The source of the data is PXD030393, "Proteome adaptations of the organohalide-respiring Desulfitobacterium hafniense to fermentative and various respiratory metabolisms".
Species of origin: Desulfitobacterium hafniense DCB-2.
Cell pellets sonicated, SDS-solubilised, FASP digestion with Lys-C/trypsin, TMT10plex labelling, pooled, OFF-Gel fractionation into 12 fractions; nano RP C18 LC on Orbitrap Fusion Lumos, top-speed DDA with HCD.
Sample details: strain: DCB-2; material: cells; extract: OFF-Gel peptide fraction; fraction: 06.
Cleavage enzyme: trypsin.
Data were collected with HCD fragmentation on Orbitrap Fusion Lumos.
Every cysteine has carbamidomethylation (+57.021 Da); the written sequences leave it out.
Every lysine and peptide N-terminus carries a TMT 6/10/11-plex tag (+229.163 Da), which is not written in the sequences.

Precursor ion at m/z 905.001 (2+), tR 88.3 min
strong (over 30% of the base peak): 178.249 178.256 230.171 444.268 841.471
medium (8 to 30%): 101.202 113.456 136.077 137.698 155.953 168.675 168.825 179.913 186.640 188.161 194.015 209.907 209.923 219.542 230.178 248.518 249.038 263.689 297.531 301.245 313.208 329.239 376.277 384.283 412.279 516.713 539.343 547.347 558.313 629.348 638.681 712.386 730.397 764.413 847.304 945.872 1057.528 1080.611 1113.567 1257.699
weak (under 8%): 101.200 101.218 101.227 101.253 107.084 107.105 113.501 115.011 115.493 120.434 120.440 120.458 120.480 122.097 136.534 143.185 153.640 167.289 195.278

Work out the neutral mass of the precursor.
Subtract 1.00728 from the m/z and multiply the result by 2: 1807.987 Da.

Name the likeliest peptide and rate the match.
VDNATYYTIYK
Probability: 99%

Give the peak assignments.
[(136.077, "imm. Y"), (230.171, "tag ion"), (301.245, "a1"), (329.239, "b1"), (376.277, "y1"), (444.268, "b2"), (539.343, "y2"), (558.313, "b3"), (629.348, "b4"), (712.386, "b5-18"), (730.397, "b5")]